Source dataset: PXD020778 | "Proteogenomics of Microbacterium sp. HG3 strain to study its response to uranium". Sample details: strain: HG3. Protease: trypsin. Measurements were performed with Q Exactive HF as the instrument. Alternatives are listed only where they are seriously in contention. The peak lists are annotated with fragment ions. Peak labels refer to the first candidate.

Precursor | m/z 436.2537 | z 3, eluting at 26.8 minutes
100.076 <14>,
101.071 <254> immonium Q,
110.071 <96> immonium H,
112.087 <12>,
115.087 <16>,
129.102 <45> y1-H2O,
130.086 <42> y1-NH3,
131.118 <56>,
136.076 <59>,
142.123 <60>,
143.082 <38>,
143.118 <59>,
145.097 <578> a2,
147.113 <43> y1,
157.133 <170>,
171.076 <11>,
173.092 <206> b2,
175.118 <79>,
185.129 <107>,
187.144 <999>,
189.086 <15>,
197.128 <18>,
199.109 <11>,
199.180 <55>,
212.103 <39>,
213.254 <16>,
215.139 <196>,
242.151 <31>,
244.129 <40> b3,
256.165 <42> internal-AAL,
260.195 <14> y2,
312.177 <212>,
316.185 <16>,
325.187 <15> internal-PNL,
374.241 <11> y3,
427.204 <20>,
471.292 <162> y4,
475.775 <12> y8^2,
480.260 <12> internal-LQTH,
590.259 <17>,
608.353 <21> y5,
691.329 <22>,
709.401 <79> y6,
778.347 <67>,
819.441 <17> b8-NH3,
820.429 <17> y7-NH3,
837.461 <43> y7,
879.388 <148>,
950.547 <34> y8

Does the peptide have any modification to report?
No, there is none to report.

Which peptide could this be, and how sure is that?
1. TAALLQTHPNLK (prob. 99%)

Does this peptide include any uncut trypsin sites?
No.

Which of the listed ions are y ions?
y1, y2, y3, y4, y5, y6, y7 and y8.

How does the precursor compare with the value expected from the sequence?
Calc. m/z 436.2541, error -0.9 ppm.

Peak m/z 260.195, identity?
Identity of m/z 260.195: y2 - the last 2 residues (LK), charge 1+.